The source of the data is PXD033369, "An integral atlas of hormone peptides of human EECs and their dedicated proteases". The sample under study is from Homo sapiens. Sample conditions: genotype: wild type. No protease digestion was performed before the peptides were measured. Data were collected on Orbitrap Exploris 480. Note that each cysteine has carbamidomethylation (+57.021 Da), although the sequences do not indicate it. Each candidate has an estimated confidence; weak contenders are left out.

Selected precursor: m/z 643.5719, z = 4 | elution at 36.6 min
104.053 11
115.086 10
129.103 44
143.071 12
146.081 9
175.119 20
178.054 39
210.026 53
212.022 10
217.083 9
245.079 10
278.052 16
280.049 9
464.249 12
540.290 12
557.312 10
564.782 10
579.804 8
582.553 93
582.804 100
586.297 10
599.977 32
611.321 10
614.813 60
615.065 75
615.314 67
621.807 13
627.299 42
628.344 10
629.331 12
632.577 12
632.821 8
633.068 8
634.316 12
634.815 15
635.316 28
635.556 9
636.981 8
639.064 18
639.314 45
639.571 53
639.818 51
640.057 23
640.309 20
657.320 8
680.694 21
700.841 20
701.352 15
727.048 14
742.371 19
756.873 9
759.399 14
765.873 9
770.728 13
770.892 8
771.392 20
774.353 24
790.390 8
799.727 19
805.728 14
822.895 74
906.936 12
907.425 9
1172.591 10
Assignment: DEMRLELQRSANSNPAMAPRER
P(correct): 99%
Modified residues: none; Theoretical neutral mass: 2570.2442 Da; Precursor mass error: +5.6 ppm; Explained intensity: 68%; Bond coverage: 14 of 21; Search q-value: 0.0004; Protein match: Somatostatin (SST, P61278); Residues: 80-101; Species: Homo sapiens; Measured neutral mass: 2570.258 Da
Peak assignments: 104.053 imm M, 175.119 y1, 217.083 a2, 245.079 b2, 464.249 y8²⁺, 540.290 y4-NH3, 557.312 y4, 564.782 y10²⁺, 582.553 y20⁴⁺, 582.804 y20⁴⁺+i, 586.297 b9²⁺, 599.977 y16³⁺, 611.321 y5-NH3, 614.813 y21⁴⁺, 615.065 y21⁴⁺+i, 615.314 y21⁴⁺+2i, 621.807 y11²⁺, 627.299 b5-H2O, 628.344 y5, 639.064 precursor-H2O⁴⁺, 639.314 precursor-NH3⁴⁺, 639.571 precursor-NH3⁴⁺+i, 639.818 precursor-NH3⁴⁺+2i, 657.320 y12²⁺, 680.694 y18³⁺, 700.841 y13²⁺, 742.371 y6-NH3, 756.873 b13-H2O²⁺, 759.399 y6, 765.873 b13²⁺, 774.353 b6, 799.727 b21³⁺, 822.895 b14²⁺, 906.936 b16²⁺